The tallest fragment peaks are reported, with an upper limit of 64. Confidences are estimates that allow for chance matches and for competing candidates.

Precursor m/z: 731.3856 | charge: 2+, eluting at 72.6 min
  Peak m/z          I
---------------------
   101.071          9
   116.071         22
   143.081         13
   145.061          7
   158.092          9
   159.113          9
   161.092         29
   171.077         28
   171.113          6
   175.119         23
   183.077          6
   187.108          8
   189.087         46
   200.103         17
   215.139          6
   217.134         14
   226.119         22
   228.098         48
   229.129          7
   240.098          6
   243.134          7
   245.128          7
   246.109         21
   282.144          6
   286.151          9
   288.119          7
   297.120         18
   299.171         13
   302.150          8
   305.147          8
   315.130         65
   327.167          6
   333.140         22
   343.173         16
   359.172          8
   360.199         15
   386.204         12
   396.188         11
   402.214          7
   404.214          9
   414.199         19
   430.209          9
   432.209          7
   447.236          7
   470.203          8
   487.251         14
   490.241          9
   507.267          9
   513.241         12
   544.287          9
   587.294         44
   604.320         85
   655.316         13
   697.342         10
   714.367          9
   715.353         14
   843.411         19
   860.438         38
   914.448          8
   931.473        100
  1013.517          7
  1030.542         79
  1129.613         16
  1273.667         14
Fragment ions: 931.473 y9 | 604.320 y6 | 1030.542 y10 | 315.130 b4-H2O | 228.098 b3-H2O | 189.087 b2 | 587.294 y6-NH3 | 860.438 y8 | 161.092 a2 | 171.077 b2-H2O | 175.119 y1 | 333.140 b4 | 226.119 int. QP | 246.109 b3 | 843.411 y8-NH3 | 414.199 b5-H2O | 200.103 int. AQ | 1129.613 y11 | 343.173 y4-NH3 | 360.199 y4 | 217.134 int. PF-CO | 1273.667 y13 | 715.353 y7-NH3 | 299.171 int. VAQ | 404.214 a5 | 490.241 y5-NH3 | 430.209 int. QPFG | 158.092 y1-NH3 | 101.071 Q immonium | 507.267 y5 | 286.151 y3-NH3 | 159.113 int. SV-CO | 914.448 y9-NH3 | 187.108 int. SV | 359.172 int. PFGG | 302.150 int. PFG | 305.147 a4 | 432.209 b5 | 245.128 int. PF | 229.129 y2-NH3 | 1013.517 y10-NH3 | 145.061 int. GS | 171.113 int. VA
Ranked matches:
#1 STGSVVAQQPFGGAR [0.90]
Modifications: none
Calculated mass: 1460.7372 Da
Error: +13.3 ppm
Share of listed intensity explained: 82%
Bond coverage: 10 of 14
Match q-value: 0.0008
Observed mass: 1460.757 Da

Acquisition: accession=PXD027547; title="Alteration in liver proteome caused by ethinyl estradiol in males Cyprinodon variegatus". Sample species: Cyprinodon variegatus. Experimental condition: run type: fraction series; material: liver; sex: male; TMT mix: 5 ethinyl estradiol 100 ng/L pools and 5 solvent control (DMSO) pools; time: 7 days exposure. Protein digestion was performed with trypsin. Tandem mass spectra were obtained on LTQ Orbitrap Elite.